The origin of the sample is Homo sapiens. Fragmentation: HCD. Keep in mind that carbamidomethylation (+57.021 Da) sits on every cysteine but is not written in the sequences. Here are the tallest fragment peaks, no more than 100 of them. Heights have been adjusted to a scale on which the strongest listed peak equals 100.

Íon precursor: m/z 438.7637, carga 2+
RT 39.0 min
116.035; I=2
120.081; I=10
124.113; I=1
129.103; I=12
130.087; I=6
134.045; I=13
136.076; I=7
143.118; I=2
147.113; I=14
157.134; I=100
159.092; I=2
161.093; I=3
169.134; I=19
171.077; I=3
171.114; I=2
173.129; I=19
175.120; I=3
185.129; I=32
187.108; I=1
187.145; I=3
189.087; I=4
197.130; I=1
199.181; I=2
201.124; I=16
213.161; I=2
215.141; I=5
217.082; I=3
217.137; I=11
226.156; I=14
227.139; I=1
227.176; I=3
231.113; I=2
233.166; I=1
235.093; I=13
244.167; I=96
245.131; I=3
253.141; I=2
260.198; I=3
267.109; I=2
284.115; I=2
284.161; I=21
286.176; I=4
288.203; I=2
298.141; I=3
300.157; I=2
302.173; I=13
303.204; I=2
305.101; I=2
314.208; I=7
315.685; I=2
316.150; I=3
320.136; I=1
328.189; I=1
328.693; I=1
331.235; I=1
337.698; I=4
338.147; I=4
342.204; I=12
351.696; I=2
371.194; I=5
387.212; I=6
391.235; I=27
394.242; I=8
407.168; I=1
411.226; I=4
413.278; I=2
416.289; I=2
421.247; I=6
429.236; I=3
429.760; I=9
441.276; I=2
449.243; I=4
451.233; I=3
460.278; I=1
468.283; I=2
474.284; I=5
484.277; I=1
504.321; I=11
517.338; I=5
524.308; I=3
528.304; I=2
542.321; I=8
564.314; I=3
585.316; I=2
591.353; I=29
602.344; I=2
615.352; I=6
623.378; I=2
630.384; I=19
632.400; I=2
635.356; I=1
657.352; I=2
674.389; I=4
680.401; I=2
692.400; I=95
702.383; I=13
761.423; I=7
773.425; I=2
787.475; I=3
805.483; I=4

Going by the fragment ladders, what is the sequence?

Neutral mass 875.513 Da (precursor m/z 438.7637, 2+).

y ladder (C-terminus first), start = water + proton (19.018):
y1 147.113: +128.095 = K
y2 244.167: +97.054 = P
y3 391.235: +147.068 = F
y4 504.321: +113.086 = L/I
y5 591.353: +87.032 = S
y6 692.400: +101.047 = T
y7 805.483: +113.083 = L/I
From the last y ion up to MH+: 71.04 = A

b series, N-terminal residue first, counted from a proton (1.007):
b2 185.129: +184.122 = possibly A + L/I (order not shown)
b3 286.176: +101.047 = T

Assigned peptide ALTSLFPK, theoretical mass 875.512 Da. The mass differences alone cannot distinguish L from I.

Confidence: confident
Peaks accounted for: 120.081 (immonium F), 129.103 (y1-H2O), 130.087 (y1-NH3), 147.113 (y1), 157.134 (a2), 161.093 (internal TS-CO), 171.077 (internal TS-H2O), 173.129 (internal SL-CO), 185.129 (b2), 187.145 (internal LT-CO), 189.087 (internal TS), 197.130 (internal LT-H2O), 201.124 (internal SL), 215.141 (internal LT), 226.156 (y2-H2O), 227.139 (y2-NH3), 244.167 (y2), 245.131 (internal FP), 284.161 (internal LTS-H2O), 286.176 (b3), 302.173 (internal LTS), 337.698 (y6-H2O^2+), 391.235 (y3), 394.242 (y7-H2O^2+), 429.760 (precursor-H2O^2+), 449.243 (internal TSLF), 468.283 (b5-H2O), 504.321 (y4), 591.353 (y5), 615.352 (b6-H2O), 674.389 (y6-H2O), 692.400 (y6), 787.475 (y7-H2O), 805.483 (y7)